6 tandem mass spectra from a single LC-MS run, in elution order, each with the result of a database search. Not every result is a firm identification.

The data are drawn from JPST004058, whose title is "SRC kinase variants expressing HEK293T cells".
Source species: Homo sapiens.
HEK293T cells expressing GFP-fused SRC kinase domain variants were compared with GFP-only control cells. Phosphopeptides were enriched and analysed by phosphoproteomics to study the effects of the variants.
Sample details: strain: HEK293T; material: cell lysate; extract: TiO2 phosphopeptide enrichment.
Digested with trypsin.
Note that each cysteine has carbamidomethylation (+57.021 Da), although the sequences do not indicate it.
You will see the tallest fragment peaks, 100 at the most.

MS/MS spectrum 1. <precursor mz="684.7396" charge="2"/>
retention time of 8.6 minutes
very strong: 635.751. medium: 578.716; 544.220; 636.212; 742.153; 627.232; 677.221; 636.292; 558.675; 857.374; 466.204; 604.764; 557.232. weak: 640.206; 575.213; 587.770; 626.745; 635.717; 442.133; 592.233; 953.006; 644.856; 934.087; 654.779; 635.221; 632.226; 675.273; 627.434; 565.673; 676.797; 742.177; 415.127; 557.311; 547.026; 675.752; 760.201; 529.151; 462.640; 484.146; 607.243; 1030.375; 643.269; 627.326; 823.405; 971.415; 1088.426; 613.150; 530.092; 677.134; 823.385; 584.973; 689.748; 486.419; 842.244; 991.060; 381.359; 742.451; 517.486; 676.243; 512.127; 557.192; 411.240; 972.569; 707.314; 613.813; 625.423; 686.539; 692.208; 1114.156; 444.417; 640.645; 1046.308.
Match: DS(+79.97)DNDDDTHVR [tentative, 55%]
Peak annotations: 411.240 is y(3); 529.151 is b(5)-H3PO4; 627.232 is y(10)++; 627.326 is y(5); 635.751 is precursor-H3PO4++; 742.153 is b(6); 857.374 is y(7); 971.415 is y(8)

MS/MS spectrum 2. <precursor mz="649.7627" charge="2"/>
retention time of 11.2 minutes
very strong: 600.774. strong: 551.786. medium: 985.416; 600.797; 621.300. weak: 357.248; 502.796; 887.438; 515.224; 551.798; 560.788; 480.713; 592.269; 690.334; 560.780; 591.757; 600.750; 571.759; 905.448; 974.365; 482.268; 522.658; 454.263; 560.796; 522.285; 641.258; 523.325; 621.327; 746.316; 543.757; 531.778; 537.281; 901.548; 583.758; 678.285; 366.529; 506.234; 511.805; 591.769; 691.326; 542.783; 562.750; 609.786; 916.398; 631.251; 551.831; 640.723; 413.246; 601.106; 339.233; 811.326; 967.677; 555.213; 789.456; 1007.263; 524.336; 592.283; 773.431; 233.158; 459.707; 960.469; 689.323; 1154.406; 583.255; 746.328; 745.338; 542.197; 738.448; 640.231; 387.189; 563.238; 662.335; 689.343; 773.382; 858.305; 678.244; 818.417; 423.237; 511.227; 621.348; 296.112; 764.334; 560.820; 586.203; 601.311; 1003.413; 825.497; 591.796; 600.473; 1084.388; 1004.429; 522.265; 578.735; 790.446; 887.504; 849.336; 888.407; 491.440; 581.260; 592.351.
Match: S(+79.97)KSKS(+79.97)PS(+79.97)PLK [tentative, 55%]; SKS(+79.97)KS(+79.97)PS(+79.97)PLK [speculative, 10%]
The fragments leave the site open.
Peak annotations, taking the likeliest candidate: 357.248 is y(3); 413.246 is b(4)-H3PO4; 506.234 is y(4)-H2O; 511.227 is b(4); 523.325 is y(5)-H3PO4; 600.774 is precursor-H3PO4++; 621.300 is y(5); 641.258 is precursor-NH3++; 690.334 is y(6)-H3PO4; 818.417 is y(7)-H3PO4; 905.448 is y(8)-H3PO4; 916.398 is y(7); 985.416 is y(8)-H2O; 1003.413 is y(8)

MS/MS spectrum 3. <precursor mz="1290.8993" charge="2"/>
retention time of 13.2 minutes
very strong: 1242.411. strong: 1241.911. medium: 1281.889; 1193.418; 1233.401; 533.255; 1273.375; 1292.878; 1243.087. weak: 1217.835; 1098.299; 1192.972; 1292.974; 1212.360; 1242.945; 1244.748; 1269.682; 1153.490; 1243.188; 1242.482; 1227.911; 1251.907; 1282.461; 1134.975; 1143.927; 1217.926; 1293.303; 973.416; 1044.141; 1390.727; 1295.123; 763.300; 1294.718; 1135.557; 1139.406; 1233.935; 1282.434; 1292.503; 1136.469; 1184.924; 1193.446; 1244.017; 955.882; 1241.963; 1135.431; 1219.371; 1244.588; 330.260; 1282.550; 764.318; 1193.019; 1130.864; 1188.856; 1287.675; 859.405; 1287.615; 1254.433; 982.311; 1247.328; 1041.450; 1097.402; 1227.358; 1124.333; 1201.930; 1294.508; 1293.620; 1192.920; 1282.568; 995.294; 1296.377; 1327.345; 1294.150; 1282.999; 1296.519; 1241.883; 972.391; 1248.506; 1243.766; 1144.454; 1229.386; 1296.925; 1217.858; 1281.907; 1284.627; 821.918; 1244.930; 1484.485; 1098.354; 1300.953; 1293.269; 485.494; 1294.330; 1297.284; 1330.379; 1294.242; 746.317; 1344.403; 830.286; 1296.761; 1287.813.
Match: GFEEEHKDS(+79.97)DDDS(+79.97)S(+79.97)DDEQEK [tentative, 55%]
Peak annotations: 533.255 is y(4); 763.300 is y(6); 972.391 is b(8); 995.294 is y(15)++; 1124.333 is y(17)++; 1139.406 is b(9); 1188.856 is y(18)++; 1217.835 is b(19)++; 1229.386 is y(10)-H3PO4; 1241.911 is precursor-H3PO4++; 1242.411 is precursor-H3PO4++ iso1; 1254.433 is b(10); 1281.889 is precursor-H2O++; 1327.345 is y(10); 1344.403 is y(11)-H3PO4; 1484.485 is b(12)

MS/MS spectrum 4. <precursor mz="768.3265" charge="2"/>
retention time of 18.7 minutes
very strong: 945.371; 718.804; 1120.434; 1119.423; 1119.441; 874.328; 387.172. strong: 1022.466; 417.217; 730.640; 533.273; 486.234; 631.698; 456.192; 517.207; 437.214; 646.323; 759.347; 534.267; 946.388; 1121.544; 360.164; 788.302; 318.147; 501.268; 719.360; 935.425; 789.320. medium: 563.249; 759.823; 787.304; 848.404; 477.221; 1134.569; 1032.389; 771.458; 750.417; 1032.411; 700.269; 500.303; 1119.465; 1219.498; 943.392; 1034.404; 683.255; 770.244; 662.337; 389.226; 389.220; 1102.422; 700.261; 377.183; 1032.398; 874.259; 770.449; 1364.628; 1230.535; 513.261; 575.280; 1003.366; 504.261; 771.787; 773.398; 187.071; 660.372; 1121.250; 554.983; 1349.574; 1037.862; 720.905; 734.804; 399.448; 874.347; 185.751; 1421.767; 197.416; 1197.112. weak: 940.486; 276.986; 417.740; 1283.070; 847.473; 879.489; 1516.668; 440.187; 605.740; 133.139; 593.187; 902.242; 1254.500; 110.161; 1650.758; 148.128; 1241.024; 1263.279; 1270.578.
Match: VSMVSSASSS(+79.97)PSSSR [good, 95%]
Peak annotations: 318.147 is b(3); 389.220 is a(4); 417.217 is b(4); 486.234 is b(5)-H2O; 533.273 is y(5); 700.269 is y(6); 759.823 is precursor-NH3++; 787.304 is y(7); 874.328 is y(8); 945.371 is y(9); 1003.366 is b(10); 1032.398 is y(10); 1102.422 is y(11)-NH3; 1119.423 is y(11); 1120.434 is y(11) iso1

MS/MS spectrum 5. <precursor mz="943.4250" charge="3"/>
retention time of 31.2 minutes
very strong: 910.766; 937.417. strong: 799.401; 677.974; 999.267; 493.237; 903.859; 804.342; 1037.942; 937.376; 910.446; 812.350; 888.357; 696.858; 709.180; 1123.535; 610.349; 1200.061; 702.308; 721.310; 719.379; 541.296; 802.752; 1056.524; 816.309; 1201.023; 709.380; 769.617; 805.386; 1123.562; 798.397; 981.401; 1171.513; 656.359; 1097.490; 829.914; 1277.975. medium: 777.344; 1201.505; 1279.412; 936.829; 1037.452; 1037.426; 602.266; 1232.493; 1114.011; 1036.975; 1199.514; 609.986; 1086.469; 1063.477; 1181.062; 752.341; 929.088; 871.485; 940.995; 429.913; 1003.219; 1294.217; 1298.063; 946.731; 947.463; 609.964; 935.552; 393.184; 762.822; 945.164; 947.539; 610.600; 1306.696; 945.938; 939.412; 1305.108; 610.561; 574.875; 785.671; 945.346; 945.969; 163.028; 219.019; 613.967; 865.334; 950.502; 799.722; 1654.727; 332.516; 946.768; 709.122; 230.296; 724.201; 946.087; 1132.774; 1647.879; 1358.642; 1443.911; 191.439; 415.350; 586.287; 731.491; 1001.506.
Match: no peptide assigned

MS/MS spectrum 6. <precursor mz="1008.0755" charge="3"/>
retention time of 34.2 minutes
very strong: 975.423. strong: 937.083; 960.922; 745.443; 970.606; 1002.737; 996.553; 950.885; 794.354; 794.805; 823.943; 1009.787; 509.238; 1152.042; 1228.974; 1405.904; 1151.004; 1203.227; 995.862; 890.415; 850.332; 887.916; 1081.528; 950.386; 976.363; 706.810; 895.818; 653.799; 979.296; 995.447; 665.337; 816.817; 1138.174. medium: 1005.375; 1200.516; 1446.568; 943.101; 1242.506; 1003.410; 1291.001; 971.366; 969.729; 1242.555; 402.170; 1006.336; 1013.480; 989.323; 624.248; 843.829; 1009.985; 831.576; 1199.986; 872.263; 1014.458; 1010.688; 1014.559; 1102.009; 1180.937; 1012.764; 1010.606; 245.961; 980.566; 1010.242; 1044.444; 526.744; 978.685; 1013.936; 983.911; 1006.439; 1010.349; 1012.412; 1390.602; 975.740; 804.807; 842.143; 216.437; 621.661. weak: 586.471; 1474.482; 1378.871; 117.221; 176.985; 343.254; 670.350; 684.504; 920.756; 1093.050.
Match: unidentified